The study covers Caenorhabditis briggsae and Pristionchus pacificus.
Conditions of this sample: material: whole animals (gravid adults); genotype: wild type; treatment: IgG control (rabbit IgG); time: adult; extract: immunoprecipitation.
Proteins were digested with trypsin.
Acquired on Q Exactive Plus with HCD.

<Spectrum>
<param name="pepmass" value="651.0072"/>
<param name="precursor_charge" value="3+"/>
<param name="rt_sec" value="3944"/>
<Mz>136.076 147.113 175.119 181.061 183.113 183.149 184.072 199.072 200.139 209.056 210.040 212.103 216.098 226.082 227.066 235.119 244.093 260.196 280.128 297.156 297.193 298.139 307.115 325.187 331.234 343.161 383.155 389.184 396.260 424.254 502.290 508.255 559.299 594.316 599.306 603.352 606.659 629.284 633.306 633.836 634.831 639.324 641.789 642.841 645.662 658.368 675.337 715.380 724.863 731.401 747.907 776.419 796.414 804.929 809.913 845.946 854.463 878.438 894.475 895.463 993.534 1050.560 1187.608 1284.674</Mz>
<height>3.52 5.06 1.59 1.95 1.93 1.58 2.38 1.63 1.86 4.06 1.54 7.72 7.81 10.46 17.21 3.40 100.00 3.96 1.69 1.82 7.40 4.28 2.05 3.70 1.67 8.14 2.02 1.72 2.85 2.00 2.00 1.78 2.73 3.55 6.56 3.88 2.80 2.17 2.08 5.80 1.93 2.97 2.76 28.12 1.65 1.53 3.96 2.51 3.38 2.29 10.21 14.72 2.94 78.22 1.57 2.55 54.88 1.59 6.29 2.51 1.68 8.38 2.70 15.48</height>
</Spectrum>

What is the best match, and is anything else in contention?
DQVGGPLPHGVYQTGNALK (99%)

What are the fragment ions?
244.093: b2, 804.929: y16^2, 854.463: y17^2, 642.841: y12^2, 227.066: b2-NH3, 1284.674: y12, 776.419: y15^2, 226.082: b2-H2O, 747.907: y14^2, 1050.560: y10, 343.161: b3, 216.098: a2, 212.103: internal GGP, 894.475: y8, 633.836: y12-H2O^2, 147.113: y1, 260.196: y2, 603.352: y6, 325.187: internal GGPL, 594.316: y11^2, 136.076: imm Y, 235.119: internal PH, 796.414: y16-NH3^2, 1187.608: y11, 845.946: y17-NH3^2, 731.401: y7, 383.155: b4-NH3, 993.534: y9, 331.234: y3

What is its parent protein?
Basement membrane-specific heparan sulfate proteoglycan core protein (WBGene00099475, A0A8R1YA67, Pristionchus pacificus), residues 2087 to 2105.

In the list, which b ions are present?
b2 and b3.